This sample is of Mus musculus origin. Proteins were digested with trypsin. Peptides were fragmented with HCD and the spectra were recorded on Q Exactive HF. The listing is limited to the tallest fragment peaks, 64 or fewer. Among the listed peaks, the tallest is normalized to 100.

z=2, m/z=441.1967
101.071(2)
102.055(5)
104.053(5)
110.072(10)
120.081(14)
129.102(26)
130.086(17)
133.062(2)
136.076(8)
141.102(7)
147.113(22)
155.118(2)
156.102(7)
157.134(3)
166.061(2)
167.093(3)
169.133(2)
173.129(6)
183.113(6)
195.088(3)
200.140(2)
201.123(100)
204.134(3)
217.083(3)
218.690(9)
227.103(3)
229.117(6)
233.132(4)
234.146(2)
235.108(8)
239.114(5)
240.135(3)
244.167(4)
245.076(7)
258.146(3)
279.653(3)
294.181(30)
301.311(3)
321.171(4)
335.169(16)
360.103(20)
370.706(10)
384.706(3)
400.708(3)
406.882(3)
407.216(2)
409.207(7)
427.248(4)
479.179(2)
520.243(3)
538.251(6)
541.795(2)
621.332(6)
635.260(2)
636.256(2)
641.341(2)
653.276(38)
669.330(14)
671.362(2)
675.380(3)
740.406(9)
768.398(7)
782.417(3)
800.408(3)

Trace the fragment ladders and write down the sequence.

The neutral mass is 880.379 Da for the 2+ precursor at m/z 441.1967.

Here is the y series, read from the C-terminus and starting from water plus a proton (19.018):
y1 147.113: +128.095 = K
y2 294.181: +147.068 = F
y3 409.207: +115.026 = D
y4 538.251: +129.044 = E
y5 653.276: +115.025 = D
Going from the last y ion to the whole peptide (MH+): 228.11 = a gap (could be D + L/I, or E + V, or M + P, in either order)

Putting the steps together: [gap 228.11]DEDFK. This is not a full sequence.

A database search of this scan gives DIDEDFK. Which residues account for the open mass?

228.11 Da is DI, whose residues add up to 228.111.
Total: 880.381 Da calculated, 880.379 Da from the precursor.

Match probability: 0.99
Fragment assignments: 147.113 [y1]; 294.181 [y2]; 409.207 [y3]; 538.251 [y4]; 653.276 [y5]; 229.117 [b2]; 129.102 [y1-H2O]; 130.086 [y1-NH3]; 520.243 [y4-H2O]; 635.260 [y5-H2O]; 636.256 [y5-NH3]; 201.123 [a2]; 217.083 [DE-CO internal]; 245.076 [DE internal]; 360.103 [DED internal]; 102.055 [E immonium]; 120.081 [F immonium]